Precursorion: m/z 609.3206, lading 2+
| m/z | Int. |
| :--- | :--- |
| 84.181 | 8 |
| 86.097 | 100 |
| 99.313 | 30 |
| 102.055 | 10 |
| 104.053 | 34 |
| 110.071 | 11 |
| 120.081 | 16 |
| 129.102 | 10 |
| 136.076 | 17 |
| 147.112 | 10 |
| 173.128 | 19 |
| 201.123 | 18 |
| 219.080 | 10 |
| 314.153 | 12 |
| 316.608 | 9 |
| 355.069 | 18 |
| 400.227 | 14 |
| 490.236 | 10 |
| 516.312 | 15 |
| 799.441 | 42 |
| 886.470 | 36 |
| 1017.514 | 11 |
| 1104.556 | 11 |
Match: LSMSPWGQLAK
How sure: high, 99%
Chemical formula: C55H88N14O15S | Monoisotopic mass: 1216.6274 Da | Explained intensity: 72% | Backbone bonds with an ion: 6 of 10 | Taxon: Saccharomyces cerevisiae | Precursor neutral mass: 1216.627 Da | Stretches of unproven order: P5-W6, G7-A10
Fragment annotation: [(86.097, "L/I immonium"), (104.053, "M immonium"), (129.102, "y1-H2O"), (147.112, "y1"), (173.128, "a2"), (201.123, "b2"), (219.080, "internal SM"), (314.153, "b3-H2O"), (400.227, "y7^2+"), (516.312, "y5"), (799.441, "y7"), (886.470, "y8"), (1017.514, "y9"), (1104.556, "y10")]

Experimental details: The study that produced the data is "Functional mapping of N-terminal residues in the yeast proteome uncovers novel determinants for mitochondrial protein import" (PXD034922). Material from Saccharomyces cerevisiae was analysed. Sample conditions: strain: BY4741; material: cells; genotype: ARD1-protein A tagged; treatment: bait Ard1p (NatA); extract: IgG affinity purification of translating ribosomes (sel-TRAP). Proteolytic enzyme: trypsin. The measurements used Q Exactive as the mass spectrometer and HCD for fragmentation.